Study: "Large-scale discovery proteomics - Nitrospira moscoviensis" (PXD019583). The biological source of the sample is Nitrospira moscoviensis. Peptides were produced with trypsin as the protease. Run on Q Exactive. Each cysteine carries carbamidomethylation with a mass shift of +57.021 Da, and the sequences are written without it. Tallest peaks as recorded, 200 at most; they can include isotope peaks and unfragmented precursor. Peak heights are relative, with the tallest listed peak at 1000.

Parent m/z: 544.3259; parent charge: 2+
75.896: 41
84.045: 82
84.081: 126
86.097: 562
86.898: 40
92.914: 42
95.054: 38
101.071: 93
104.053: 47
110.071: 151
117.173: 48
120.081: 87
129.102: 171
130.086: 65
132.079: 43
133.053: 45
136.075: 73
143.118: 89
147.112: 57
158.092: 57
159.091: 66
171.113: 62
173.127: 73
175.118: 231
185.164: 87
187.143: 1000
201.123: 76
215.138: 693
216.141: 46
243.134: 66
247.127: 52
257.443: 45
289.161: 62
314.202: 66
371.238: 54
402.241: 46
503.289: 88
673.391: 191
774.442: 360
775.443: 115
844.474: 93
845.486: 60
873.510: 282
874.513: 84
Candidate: TLVTGLTLNR
How sure: near certain
PTMs: none
Theoretical neutral mass: 1086.6397 Da
Error: -2.3 ppm
Share of listed intensity explained: 70%
Protein match: Uncharacterized protein (NITMOv2_0433, A0A0K2G7L6)
Location: 74-83
Residues the ladder does not order: T1-L2, G5-L6
Identified fragments: 175.118 -> y1, 289.161 -> y2, 402.241 -> y3, 503.289 -> y4, 673.391 -> y6, 774.442 -> y7, 873.510 -> y8, 215.138 -> b2, 314.202 -> b3, 158.092 -> y1-NH3, 187.143 -> a2, 143.118 -> int. GL-CO, 171.113 -> int. GL, 173.127 -> int. VT-CO, 201.123 -> int. VT, 86.097 -> imm. L/I, 216.141 -> b2 isotope, 775.443 -> y7 isotope, 874.513 -> y8 isotope